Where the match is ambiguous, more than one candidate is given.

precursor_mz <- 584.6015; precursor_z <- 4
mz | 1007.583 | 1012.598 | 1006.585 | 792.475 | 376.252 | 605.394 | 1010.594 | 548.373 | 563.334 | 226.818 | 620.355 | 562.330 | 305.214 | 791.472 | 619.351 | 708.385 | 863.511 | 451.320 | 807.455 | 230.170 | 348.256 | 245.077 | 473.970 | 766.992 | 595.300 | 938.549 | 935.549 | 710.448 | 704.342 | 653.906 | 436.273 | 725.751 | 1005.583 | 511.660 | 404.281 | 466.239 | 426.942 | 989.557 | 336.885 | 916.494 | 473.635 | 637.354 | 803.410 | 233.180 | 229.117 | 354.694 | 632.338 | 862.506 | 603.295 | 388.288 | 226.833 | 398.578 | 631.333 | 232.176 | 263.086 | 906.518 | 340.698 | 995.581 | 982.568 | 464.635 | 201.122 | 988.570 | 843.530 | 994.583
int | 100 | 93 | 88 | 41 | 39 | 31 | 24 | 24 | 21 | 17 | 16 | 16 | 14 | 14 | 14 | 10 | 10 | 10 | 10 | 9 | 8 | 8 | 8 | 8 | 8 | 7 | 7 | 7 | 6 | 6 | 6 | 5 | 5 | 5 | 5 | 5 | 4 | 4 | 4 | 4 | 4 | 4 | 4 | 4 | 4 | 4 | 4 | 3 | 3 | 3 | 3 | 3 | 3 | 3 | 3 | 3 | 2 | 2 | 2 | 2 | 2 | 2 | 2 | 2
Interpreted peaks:
466.239  y3
603.295  y4
704.342  y5
803.410  y6
916.494  y7
336.885  b3+++
398.578  b5+++
653.906  b6++
436.273  b6+++
710.448  b7++
473.970  b7+++
766.992  b8++
511.660  b8+++
305.214  intact tag
Likeliest peptide: [TMTpro]-RK[TMTpro]DNAIILVTHYQR
P(correct): 90%
Elemental formula: C92[13C]14H177N27[15N]4O27
Matched intensity: 10%
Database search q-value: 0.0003
From protein: Iron-regulated ABC transporter ATPase subunit SufC (sufC, Q6MRA5)
Residues: 199-212
Taxon: Bdellovibrio bacteriovorus
Precursor neutral mass: 2334.377 Da
Stretches of unproven order: R1-D3, N4-A5, Y12-R14

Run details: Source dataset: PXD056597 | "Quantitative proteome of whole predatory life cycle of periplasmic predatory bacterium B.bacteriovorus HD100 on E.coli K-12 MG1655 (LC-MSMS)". This sample is of Bdellovibrio bacteriovorus HD100 origin. Sample details: strain: HD100 and K-12 MG1655; material: cell pellet; genotype: wild type; medium: Ca/HEPES buffer. Enzyme used for proteolysis: trypsin. Instrument for these spectra: Orbitrap Fusion Lumos.